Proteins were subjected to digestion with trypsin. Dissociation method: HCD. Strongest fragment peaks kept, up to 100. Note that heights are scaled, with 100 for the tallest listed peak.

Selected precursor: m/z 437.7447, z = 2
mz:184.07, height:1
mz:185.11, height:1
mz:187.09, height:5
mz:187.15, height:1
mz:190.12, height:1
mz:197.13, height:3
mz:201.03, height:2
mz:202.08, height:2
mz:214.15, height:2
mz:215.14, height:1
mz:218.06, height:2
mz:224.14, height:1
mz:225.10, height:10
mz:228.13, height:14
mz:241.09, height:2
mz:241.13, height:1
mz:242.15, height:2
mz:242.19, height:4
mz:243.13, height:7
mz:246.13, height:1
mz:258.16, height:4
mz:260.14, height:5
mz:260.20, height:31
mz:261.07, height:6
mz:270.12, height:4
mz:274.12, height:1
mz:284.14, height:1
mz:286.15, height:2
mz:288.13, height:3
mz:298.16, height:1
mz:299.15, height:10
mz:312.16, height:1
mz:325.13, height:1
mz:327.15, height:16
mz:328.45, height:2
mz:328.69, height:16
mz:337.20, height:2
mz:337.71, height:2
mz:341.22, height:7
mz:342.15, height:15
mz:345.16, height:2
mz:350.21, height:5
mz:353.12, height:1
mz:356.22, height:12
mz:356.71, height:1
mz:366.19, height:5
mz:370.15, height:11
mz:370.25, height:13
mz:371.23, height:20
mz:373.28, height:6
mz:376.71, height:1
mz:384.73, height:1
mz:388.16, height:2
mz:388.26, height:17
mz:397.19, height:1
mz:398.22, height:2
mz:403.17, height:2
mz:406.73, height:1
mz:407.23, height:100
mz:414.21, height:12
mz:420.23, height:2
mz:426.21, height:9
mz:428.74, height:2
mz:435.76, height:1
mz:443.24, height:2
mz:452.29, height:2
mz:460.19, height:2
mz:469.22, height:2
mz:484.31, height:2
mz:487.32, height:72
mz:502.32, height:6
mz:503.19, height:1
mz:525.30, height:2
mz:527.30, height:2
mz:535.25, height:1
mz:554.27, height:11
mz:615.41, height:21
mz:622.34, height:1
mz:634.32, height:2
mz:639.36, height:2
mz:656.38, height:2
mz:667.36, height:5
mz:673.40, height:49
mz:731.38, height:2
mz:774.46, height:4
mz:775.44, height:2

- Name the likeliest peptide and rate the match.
  [Carbamyl]-GTWVQLK
Chance of being right: 99%
Other contenders: none in contention

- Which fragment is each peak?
  y4: 487.32
y5: 673.40
y2: 260.20
y3-NH3: 371.23
y3: 388.26
y5-NH3++: 328.69
y3-H2O: 370.25
internal-WVQ: 414.21
b3-H2O: 370.15
internal-VQL: 341.22
y2-H2O: 242.19
y6: 774.46
b2: 202.08
y5++: 337.20
b4-H2O: 469.22
b3: 388.16
internal-WVQL: 527.30
prec-H2O++: 428.74
y5-NH3: 656.38
b2-H2O: 184.07

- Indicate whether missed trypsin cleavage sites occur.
  Missed cleavages: none.

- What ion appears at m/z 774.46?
  You are looking at y6 at m/z 774.46, which corresponds to the last 6 residues (TWVQLK), charge 1+.

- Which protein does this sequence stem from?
  Large ribosomal subunit protein eL21 (RPL21, P46778), residues 123 to 129.